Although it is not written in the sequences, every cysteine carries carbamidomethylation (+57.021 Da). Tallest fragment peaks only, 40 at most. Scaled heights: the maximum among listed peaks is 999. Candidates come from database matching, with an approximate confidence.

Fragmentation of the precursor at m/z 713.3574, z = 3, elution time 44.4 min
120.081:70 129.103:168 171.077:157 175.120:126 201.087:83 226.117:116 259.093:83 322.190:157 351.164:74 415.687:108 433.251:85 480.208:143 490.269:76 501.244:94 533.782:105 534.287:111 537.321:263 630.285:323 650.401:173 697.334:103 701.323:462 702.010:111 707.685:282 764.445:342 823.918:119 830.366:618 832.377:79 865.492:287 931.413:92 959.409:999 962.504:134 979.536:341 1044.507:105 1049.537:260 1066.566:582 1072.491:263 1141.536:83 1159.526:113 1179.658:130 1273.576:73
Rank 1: RQSEEAEELSNTNLSKFR [confident, 99%]
Mods: none; Molecular formula: C88H144N28O34; Calculated mass: 2137.0400 Da; Precursor mass error: +4.9 ppm; Backbone bonds with an ion: 13 of 17
Peaks accounted for: {"120.081": "immonium F", "175.120": "y1+", "201.087": "int. EA", "259.093": "int. EE", "322.190": "y2+", "351.164": "b6++", "415.687": "b7++", "433.251": "y7++", "480.208": "b8++", "490.269": "y8++", "501.244": "b4+", "533.782": "y9++", "534.287": "y9++ 13C", "537.321": "y4+", "630.285": "b5+", "650.401": "y5+", "701.323": "b6+", "707.685": "precursor-NH3+++", "764.445": "y6+", "830.366": "b7+", "865.492": "y7+", "931.413": "a8+", "959.409": "b8+", "962.504": "y8-NH3+", "979.536": "y8+", "1049.537": "y9-NH3+", "1066.566": "y9+", "1072.491": "b9+", "1159.526": "b10+", "1179.658": "y10+", "1273.576": "b11+"}

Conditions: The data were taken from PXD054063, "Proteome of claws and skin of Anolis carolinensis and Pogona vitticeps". Species in the dataset: Anolis carolinensis and Pogona vitticeps. Sample details: material: back skin. The enzyme used for digestion was trypsin. Peptides were fragmented with HCD and the spectra were recorded on Orbitrap Exploris 480.